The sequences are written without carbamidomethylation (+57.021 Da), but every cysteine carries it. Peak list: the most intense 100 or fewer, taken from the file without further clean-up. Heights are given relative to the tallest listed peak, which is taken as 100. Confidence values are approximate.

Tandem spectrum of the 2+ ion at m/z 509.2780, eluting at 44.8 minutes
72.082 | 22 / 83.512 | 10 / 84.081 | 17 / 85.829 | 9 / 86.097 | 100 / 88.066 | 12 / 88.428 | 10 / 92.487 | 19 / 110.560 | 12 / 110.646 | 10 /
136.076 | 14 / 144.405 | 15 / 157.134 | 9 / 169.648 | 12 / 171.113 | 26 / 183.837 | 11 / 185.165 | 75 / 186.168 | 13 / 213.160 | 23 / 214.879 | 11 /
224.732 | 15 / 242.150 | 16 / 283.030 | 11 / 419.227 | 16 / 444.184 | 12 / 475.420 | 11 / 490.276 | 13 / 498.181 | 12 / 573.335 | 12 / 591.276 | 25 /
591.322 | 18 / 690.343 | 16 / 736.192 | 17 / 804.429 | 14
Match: LGAANTPFAR
Chance of being right: 0.90
Formula: C45H72N14O13
Monoisotopic mass: 1016.5403 Da
Error: +1.1 ppm
Share of listed intensity explained: 27%
Bonds covered: 4 of 9
Order taken from the database: L1-G2, A4-N5, P7-R10
Ion assignments: 86.097 is L/I immonium, 171.113 is b2, 242.150 is b3, 490.276 is y4, 591.322 is y5

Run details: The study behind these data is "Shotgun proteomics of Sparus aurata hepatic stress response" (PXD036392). This one is from Sparus aurata. Proteins were subjected to digestion with trypsin. Run on Q Exactive.